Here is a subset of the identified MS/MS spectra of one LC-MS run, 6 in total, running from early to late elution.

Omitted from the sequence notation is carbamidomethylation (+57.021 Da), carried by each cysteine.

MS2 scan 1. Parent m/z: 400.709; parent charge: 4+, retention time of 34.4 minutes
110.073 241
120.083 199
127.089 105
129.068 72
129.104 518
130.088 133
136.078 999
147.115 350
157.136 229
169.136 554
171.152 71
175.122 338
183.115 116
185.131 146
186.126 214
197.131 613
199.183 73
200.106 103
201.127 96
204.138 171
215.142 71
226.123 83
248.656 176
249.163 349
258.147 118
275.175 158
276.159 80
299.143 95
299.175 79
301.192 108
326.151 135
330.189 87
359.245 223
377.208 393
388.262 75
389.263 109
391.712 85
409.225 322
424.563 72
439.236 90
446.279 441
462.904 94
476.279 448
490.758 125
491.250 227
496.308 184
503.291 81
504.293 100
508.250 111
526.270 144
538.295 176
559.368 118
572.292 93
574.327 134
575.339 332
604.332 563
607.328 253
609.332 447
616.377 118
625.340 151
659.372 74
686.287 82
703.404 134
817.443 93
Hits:
1. NVDKYYGTYHALR 99%
Modifications: none
Calculated monoisotopic mass: 1598.7841 Da
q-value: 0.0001
From protein: Amino acid ABC transporter ATP-binding protein (glnQ, A0A1D2KR30)
Location: 6-18
Assignments: 110.073 immonium H, 136.078 immonium Y, 175.122 y1, 186.126 a2, 248.656 y4 2+, 330.189 y5 2+, 359.245 y3, 409.225 y7 2+, 424.563 y10 3+, 439.236 b4-H2O, 462.904 y11 3+, 490.758 y8 2+, 496.308 y4, 572.292 y9 2+, 659.372 y5, 817.443 y7
Further peaks fit a co-eluting peptide: TSHISVVVTEK, charge 3, m/z 400.56; its peaks: 147.115 y1, 276.159 y2, 326.151 b3, 377.208 y3, 476.279 y4, 526.270 b5, 625.340 b6

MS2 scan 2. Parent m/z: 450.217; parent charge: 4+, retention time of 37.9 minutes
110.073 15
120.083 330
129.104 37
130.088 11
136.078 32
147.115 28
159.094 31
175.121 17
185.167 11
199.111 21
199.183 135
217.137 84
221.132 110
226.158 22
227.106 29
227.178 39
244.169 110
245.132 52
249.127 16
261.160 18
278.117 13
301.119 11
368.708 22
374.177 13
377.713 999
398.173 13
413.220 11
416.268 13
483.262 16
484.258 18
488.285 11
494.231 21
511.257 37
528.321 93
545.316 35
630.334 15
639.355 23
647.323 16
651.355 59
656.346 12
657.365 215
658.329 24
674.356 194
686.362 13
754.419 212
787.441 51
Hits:
1. LDNEDHIGAWYAHEK 90%
Modifications: none
Calculated monoisotopic mass: 1796.8118 Da
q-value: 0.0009
Assignments: 110.073 immonium H, 130.088 y1-NH3, 136.078 immonium Y, 147.115 y1, 159.094 immonium W, 413.220 y3, 484.258 y4, 647.323 y5

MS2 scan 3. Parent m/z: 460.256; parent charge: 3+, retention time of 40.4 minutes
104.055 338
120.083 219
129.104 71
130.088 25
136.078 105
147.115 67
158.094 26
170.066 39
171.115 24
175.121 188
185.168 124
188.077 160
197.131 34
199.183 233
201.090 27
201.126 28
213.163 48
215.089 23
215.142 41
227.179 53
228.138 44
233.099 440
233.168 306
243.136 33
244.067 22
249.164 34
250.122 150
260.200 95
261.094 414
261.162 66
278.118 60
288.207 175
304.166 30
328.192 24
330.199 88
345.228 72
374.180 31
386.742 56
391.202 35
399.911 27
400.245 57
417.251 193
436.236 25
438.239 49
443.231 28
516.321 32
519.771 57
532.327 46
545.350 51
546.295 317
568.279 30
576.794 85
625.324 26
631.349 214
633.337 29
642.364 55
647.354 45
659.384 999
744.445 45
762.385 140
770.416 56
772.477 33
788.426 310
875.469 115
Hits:
1. LLNYLDDTQKR 99%
Modifications: none
Calculated monoisotopic mass: 1377.7252 Da
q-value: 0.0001
From protein: DNA mismatch repair protein MutS (mutS, A0A1D2LYB1)
Location: 226-236
Assignments: 136.078 immonium Y, 158.094 y1-NH3, 175.121 y1, 199.183 a2, 227.179 b2, 438.239 y7 2+, 519.771 y8 2+, 532.327 y4, 568.279 y9-NH3 2+, 576.794 y9 2+, 633.337 y10 2+, 647.354 y5, 762.385 y6, 875.469 y7

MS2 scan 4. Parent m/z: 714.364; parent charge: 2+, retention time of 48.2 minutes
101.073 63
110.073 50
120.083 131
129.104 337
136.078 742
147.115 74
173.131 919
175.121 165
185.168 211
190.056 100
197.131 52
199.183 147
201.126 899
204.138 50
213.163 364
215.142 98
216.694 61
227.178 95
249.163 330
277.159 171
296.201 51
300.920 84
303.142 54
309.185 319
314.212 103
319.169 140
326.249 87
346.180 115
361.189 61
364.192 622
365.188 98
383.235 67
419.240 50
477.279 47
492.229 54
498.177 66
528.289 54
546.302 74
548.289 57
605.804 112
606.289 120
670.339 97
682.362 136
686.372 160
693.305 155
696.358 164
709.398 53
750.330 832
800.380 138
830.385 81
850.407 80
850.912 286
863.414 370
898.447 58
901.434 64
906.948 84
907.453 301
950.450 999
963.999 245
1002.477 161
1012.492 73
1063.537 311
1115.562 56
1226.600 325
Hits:
1. [+42.0106]-M[+15.9949]ILNHLTDEQR 90%
Modifications: acetylation on the N-terminus and oxidation on M1
Calculated monoisotopic mass: 1426.6875 Da
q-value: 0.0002
From protein: Probable DNA-directed RNA polymerase subunit delta (rpoE, A0A1D2LST6)
Location: 1-11
Assignments: 101.073 immonium Q, 110.073 immonium H, 175.121 y1, 190.056 b1, 303.142 b2, 682.362 prec-CH4SO 2+, 898.447 y7, 1012.492 y8

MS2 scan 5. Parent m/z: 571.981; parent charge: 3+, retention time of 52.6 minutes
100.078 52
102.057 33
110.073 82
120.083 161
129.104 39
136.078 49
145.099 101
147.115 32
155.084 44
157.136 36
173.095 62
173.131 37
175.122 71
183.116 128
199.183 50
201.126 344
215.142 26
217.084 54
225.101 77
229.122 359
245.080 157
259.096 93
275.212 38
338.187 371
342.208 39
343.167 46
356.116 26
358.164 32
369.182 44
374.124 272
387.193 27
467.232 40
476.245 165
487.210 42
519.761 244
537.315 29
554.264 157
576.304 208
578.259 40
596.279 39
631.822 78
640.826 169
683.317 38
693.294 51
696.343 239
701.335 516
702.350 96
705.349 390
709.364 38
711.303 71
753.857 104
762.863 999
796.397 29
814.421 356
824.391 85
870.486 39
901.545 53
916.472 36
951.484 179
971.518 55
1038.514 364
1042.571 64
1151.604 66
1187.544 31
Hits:
1. ATADISIATGYIFDKK 90%
Modifications: none
Calculated monoisotopic mass: 1712.8985 Da
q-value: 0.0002
Assignments: 120.083 immonium F, 129.104 y1-H2O, 136.078 immonium Y, 145.099 a2, 147.115 y1, 155.084 b2-H2O, 173.095 b2, 275.212 y2, 537.315 y4, 870.486 y7, 1042.571 y9

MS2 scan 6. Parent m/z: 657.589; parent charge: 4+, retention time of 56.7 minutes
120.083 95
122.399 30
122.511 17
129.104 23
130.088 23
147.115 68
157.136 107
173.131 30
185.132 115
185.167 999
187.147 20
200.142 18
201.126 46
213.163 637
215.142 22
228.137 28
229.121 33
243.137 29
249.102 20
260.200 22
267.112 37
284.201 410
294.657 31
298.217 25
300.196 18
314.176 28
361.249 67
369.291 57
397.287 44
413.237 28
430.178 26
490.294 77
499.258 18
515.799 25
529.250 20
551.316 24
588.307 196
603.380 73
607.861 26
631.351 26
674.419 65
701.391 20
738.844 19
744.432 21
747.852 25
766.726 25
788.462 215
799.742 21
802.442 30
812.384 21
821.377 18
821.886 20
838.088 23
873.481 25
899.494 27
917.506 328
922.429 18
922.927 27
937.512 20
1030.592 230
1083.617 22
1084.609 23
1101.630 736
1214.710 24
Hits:
1. EHYVYSDKELETFLATLPENTK 90%
Modifications: none
Calculated monoisotopic mass: 2626.2803 Da
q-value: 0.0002
From protein: DNA gyrase subunit B (gyrB, A0A1D2L125)
Location: 554-575
Assignments: 120.083 immonium F, 129.104 y1-H2O, 130.088 y1-NH3, 147.115 y1, 249.102 b2-H2O, 267.112 b2, 294.657 y5 2+, 430.178 b3, 529.250 b4, 588.307 y5, 701.391 y6, 738.844 b12-H2O 2+, 747.852 b12 2+, 802.442 y7, 812.384 b13-H2O 2+, 873.481 y8
Further peaks fit a co-eluting peptide: VIALENALETIK, charge 2, m/z 657.40; its peaks: 213.163 b2, 260.200 y2, 284.201 b3, 361.249 y3, 397.287 b4, 490.294 y4, 603.380 y5, 674.419 y6, 788.462 y7, 917.506 y8, 1030.592 y9, 1101.630 y10, 1214.710 y11

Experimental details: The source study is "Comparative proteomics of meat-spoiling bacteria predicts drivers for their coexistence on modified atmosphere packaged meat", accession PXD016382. Conditions of this sample: material: bacterial cells; medium: meat simulation medium; time: exponential growth phase. Proteins were proteolysed with trypsin. MS/MS on Q Exactive HF-X, fragmentation by HCD.